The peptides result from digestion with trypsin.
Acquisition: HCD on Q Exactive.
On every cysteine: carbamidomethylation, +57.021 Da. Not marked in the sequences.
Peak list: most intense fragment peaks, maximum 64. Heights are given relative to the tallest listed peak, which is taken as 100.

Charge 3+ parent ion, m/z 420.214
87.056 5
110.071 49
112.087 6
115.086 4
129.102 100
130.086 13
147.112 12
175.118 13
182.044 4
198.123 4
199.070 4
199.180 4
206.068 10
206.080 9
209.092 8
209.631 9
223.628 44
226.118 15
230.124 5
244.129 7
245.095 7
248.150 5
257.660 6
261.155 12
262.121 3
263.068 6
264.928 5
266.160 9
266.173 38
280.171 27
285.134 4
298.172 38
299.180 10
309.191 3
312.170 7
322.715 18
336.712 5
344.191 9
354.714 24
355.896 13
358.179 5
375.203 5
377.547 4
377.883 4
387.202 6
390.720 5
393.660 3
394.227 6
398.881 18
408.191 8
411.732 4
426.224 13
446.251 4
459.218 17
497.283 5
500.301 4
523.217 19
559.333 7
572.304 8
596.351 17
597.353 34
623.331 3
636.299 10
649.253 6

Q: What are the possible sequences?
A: HKPM(+15.99)LIDM(+15.99)NK - 0.99

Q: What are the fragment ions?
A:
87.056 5 immonium N
110.071 49 immonium H
112.087 6 unknown
115.086 4 unknown
129.102 100 y1-H2O
130.086 13 y1-NH3
147.112 12 y1
175.118 13 unknown
182.044 4 unknown
198.123 4 unknown
199.070 4 unknown
199.180 4 unknown
206.068 10 unknown
206.080 9 unknown
209.092 8 unknown
209.631 9 unknown
223.628 44 unknown
226.118 15 unknown
230.124 5 unknown
244.129 7 y2-NH3
245.095 7 unknown
248.150 5 b2-H2O
257.660 6 unknown
261.155 12 y2
262.121 3 unknown
263.068 6 unknown
264.928 5 unknown
266.160 9 b2
266.173 38 unknown
280.171 27 unknown
285.134 4 unknown
298.172 38 unknown
299.180 10 unknown
309.191 3 unknown
312.170 7 b5++
322.715 18 unknown
336.712 5 unknown
344.191 9 y3-CH4SO
354.714 24 unknown
355.896 13 unknown
358.179 5 int(PM(+15.99)L)
375.203 5 unknown
377.547 4 unknown
377.883 4 unknown
387.202 6 unknown
390.720 5 unknown
393.660 3 unknown
394.227 6 unknown
398.881 18 p-CH4SO+++
408.191 8 y3
411.732 4 unknown
426.224 13 b7++
446.251 4 b4-CH4SO
459.218 17 y4-CH4SO
497.283 5 unknown
500.301 4 unknown
523.217 19 y4
559.333 7 b5-CH4SO
572.304 8 y5-CH4SO
596.351 17 unknown
597.353 34 unknown
623.331 3 b5
636.299 10 y5
649.253 6 unknown